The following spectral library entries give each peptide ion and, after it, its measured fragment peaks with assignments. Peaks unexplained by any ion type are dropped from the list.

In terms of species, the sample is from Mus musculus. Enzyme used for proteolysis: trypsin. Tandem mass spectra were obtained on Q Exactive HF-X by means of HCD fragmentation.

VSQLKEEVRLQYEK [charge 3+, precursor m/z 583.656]
129.102 999 y1-18
130.086 379 y1-17
136.076 450 immonium Y
147.113 515 y1
159.113 237 a2
216.098 356 internal SQ
258.144 134 y2-18
297.156 189 b3-18
315.166 131 b3
329.184 90 internal SQL
439.219 98 y3
468.269 333 y7(2+)
550.634 687 y13(3+)
661.359 519 y10(2+)
717.901 534 y11(2+)
773.418 278 y12-17(2+)
801.931 95 b13(2+)
825.446 477 y13(2+)
1064.580 72 y8
1175.606 87 y9-18
1193.615 160 y9
ID confidence: very high, 99%

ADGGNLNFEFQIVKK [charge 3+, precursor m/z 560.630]
120.081 999 immonium F
129.102 685 y1-18
159.077 424 a2
187.071 369 b2
200.139 238 internal NL-28
228.135 153 internal NL
229.094 240 internal GGN
275.207 241 y2
344.119 87 internal DGGN
374.277 135 y3
487.362 93 y4
519.805 52 y8(2+)
576.824 59 y9(2+)
577.323 66 y9(2+) isotope
615.421 69 y5
633.363 55 y10(2+)
747.412 97 y13(2+)
762.489 198 y6
891.530 194 y7
1038.598 213 y8
1135.608 51 y9-17
1152.643 222 y9
1265.722 35 y10
ID confidence: very high, 99%

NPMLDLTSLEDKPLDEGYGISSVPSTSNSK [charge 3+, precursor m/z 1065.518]
234.145 26 y2
244.131 28 internal DK
315.149 41 a3
325.135 55 b3-18
326.119 100 b3-17
343.143 233 b3
348.189 38 y3
435.219 67 y4
439.201 58 b4-17
455.216 24 internal PLDE
456.227 104 b4
457.213 89 internal PMLD
536.273 44 y5
554.226 55 b5-17
571.253 142 b5
623.300 40 y6
656.344 48 a6
667.311 48 b6-17
684.335 107 b6
702.339 64 y7-18
703.328 77 y7-17
720.352 999 y7
785.389 76 b7
819.420 94 y8
854.401 37 b8-18
906.452 137 y9
967.491 46 b9-18
993.483 400 y10
1105.526 49 y21(2+)
1106.557 83 y11
1163.587 211 y12
1205.592 64 y23(2+)
1256.118 76 y24(2+)
1370.168 100 y26(2+)
1383.680 75 y14
1512.716 66 y15
1627.727 34 y16
1837.896 112 y18
ID confidence: very high, 99%

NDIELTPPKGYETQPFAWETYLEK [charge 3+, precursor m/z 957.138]
202.083 145 a2
230.078 590 b2
316.166 167 internal PFA
323.209 180 internal PPK
343.162 607 b3
444.209 78 a4
472.204 424 b4
552.306 116 y4
585.288 167 b5
642.322 241 y10(2+)
653.353 197 y5
672.337 188 internal PPKGYE
686.336 186 b6
782.394 231 y6
968.474 346 y7
1039.512 375 y8
1092.541 667 y18(2+)
1143.071 116 y19(2+)
1186.585 203 y9
1283.634 999 y10
1357.668 88 b12
1512.741 60 y12
1586.772 135 b14
ID confidence: very high, 99%